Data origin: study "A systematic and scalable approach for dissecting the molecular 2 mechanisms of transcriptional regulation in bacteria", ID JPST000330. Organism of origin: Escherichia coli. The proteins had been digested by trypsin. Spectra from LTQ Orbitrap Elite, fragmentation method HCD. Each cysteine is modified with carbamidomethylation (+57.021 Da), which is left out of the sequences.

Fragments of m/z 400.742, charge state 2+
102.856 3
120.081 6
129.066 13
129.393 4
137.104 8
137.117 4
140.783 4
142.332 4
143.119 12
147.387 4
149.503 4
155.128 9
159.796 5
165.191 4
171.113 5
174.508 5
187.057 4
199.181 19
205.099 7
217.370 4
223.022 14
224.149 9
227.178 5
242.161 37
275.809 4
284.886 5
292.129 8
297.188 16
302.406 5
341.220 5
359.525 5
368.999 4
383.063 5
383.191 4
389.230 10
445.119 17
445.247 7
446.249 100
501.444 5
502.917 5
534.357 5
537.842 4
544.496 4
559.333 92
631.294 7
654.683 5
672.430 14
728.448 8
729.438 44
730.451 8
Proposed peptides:
1) AGLIGFSK(+8.01), 99%
Share of listed intensity explained: 69%
From protein: 3-oxoacyl-[acyl-carrier-protein] reductase FabG (fabG, P0AEK2)
Location: 156-163
Taxon: Escherichia coli
Assigned peaks: F immonium (120.08); b2 (129.07); y1-18 (137.12); internal-GL-28 (143.12); y1 (155.13); internal-GL (171.11); internal-LI-28 (199.18); internal-GF (205.10); y2-18 (224.15); internal-LI (227.18); y2 (242.16); internal-GFS (292.13); internal-GLIG (341.22); y3 (389.23); y4 (446.25); b6 (559.33); y6 (672.43); y7 (729.44); y7 13C (730.45)